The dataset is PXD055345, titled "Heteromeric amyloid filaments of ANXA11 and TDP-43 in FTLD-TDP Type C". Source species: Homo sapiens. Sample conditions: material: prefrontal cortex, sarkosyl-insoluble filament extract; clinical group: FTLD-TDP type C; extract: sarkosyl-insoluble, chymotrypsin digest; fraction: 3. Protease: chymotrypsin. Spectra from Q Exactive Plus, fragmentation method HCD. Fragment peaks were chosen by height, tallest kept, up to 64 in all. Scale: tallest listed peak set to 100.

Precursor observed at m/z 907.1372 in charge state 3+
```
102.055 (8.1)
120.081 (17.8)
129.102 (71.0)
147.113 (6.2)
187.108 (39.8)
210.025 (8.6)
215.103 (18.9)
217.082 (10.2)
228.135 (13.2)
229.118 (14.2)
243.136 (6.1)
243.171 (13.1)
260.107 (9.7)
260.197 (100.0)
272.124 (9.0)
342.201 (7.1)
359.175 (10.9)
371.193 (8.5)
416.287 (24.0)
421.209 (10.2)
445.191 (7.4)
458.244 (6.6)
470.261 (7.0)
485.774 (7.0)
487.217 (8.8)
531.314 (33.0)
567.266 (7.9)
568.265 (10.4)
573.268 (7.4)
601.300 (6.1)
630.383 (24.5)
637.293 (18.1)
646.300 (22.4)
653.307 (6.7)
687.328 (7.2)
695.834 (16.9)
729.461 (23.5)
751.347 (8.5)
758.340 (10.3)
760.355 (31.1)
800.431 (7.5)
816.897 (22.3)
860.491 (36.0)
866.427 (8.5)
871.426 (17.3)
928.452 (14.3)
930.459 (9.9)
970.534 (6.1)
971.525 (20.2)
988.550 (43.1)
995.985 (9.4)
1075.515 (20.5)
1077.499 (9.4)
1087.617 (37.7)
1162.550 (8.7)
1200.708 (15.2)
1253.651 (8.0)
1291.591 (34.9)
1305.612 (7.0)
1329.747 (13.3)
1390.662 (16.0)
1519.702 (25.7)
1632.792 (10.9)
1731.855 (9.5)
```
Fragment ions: 260.197: y2+, 988.550: y9+, 187.108: a2+, 1087.617: y10+, 860.491: y8+, 1291.591: b12+, 531.314: y5+, 760.355: b14++, 1519.702: b14+, 630.383: y6+, 416.287: y4+, 646.300: b12++, 816.897: b15++, 1075.515: b10+, 971.525: y9-NH3+, 215.103: b2+, 637.293: b12-H2O++, 120.081: imm(F), 871.426: b8+, 695.834: b13++, 1390.662: b13+, 1200.708: y11+, 928.452: b9+, 229.118: int(EV), 1329.747: y12+, 228.135: int(VQ), 243.171: y2-NH3+, 359.175: int(VQM), 1632.792: b15+, 758.340: b7+, 217.082: int(SE), 930.459: b17++, 260.107: int(QM), 1731.855: b16+, 995.985: b18++, 272.124: int(VDG), 487.217: b5+, 1162.550: b11+, 866.427: b16++, 751.347: b14-H2O++, 371.193: int(VVDG), 102.055: imm(E), 573.268: b11-NH3++, 445.191: int(SEVE), 342.201: int(VEL), 470.261: int(ELVQ), 485.774: y9-H2O++, 458.244: int(VQMV), 970.534: y9-H2O+, 243.136: int(EL)
Peptide: DVSNADRLGFSEVELVQMVVDGVKL
Certainty: very high, 99%
PTMs: none | Elemental formula: C118H195N31O40S | Theoretical neutral mass: 2718.3898 Da | Precursor mass error: -0.0 ppm | Backbone bonds with an ion: 18 of 24 | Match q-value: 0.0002 | From protein: Creatine kinase B-type (CKB, P12277)